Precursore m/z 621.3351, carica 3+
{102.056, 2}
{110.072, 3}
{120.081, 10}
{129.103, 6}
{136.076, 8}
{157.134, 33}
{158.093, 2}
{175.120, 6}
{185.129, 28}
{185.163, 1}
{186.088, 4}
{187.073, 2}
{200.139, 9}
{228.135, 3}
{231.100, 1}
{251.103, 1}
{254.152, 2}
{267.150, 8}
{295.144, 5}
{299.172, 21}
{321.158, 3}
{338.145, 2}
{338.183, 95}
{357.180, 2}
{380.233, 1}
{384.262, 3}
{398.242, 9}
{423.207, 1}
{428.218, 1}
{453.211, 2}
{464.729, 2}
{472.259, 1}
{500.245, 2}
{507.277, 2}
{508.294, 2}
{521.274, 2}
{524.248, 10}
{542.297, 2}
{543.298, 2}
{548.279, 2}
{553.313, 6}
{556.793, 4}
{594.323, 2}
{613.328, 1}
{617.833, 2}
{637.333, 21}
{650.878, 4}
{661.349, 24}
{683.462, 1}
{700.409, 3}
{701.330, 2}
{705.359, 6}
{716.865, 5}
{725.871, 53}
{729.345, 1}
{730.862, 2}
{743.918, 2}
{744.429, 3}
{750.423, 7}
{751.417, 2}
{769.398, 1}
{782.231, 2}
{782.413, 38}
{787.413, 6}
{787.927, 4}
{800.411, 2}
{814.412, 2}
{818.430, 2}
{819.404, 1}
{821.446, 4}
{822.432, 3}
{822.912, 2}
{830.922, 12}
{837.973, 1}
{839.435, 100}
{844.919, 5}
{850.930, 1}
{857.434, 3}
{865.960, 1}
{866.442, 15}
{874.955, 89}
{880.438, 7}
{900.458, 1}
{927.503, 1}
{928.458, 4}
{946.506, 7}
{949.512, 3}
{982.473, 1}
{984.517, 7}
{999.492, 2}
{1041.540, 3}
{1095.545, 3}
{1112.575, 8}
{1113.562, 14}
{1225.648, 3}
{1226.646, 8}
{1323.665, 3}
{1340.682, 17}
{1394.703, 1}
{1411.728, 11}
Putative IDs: {"IANLESERQAILADYR": "firm"}
Modified residues: none; Formula: C80H132N24O27; Mass error: +7.6 ppm; Bonds covered: 15 of 15; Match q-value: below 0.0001; Source protein: ATP synthase subunit b (atpF, Q72E00); Position in protein: 82-97; Species: Nitratidesulfovibrio vulgaris; Stretches of unproven order: none
Identified fragments: 102.056: imm E | 136.076: imm Y | 157.134: a2 | 158.093: y1-NH3 | 175.120: y1 | 185.129: b2 | 186.088: internal-AN | 187.073: internal-AD | 200.139: internal-NL-CO | 228.135: internal-NL | 299.172: b3 | 321.158: y2-NH3 | 338.183: y2 | 357.180: internal-NLE | 428.218: internal-ANLE | 453.211: y3 | 521.274: b9++ | 524.248: y4 | 548.279: b10-NH3++ | 553.313: y9++ | 556.793: b10++ | 613.328: b11++ | 617.833: y10++ | 637.333: y5 | 661.349: y11++ | 716.865: y12-H2O++ | 725.871: y12++ | 750.423: y6 | 782.413: y13++ | 830.922: y14-NH3++ | 839.435: y14++ | 866.442: y15-NH3++ | 874.955: y15++ | 949.512: y8 | 1041.540: b9 | 1095.545: b10-NH3 | 1112.575: b10 | 1225.648: b11
Likely co-fragmented peptide: FFAGIYGSPPGK (2+, m/z 620.83): 295.144: b2 | 398.242: y4 | 423.207: b4 | 542.297: y6 | 705.359: y7 | 946.506: y10

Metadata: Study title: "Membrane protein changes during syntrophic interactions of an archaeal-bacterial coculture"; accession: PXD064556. The study's record names Nitratidesulfovibrio vulgaris str. Hildenborough and Methanococcus maripaludis S2. Sample details: material: whole cells; medium: CCMA medium, anaerobic, 37 °C; time: stationary phase. Digestion was done with trypsin. Fragmentation: HCD; instrument: Orbitrap Exploris 480.